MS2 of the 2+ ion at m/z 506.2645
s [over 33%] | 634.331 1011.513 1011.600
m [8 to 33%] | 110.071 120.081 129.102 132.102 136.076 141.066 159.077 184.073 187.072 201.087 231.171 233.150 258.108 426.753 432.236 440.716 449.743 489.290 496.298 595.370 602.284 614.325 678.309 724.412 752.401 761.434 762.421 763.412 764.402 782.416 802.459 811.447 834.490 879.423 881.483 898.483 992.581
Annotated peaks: 132.10 (y1) | 496.30 (y4) | 595.37 (y5) | 724.41 (y6) | 811.45 (y7) | 898.48 (y8) | 449.74 (y8^2) | 201.09 (b2) | 440.72 (b8^2) | 110.07 (immonium H)
Peptide candidates:
* [Acetyl]-ASSEVARHL (0.99)
Elemental formula: C42H70N14O15 | Theoretical neutral mass: 1010.5145 Da | Bond coverage: 6 of 8 | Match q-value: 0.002 | Species: Homo sapiens | Residues the ladder does not order: A6-H8

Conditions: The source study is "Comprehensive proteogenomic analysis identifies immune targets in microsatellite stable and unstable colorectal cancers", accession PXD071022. Sample from Homo sapiens. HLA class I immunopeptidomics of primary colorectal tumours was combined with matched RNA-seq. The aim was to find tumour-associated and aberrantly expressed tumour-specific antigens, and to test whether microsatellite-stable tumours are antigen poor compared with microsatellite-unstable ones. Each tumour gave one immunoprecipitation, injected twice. Sample details: material: primary tumor tissue (large intestine); clinical group: colorectal adenocarcinoma; extract: HLA class I peptides (W6/32 immunoprecipitation). These peptides were analyzed without prior protease digestion. Spectrometer: Orbitrap Ascend.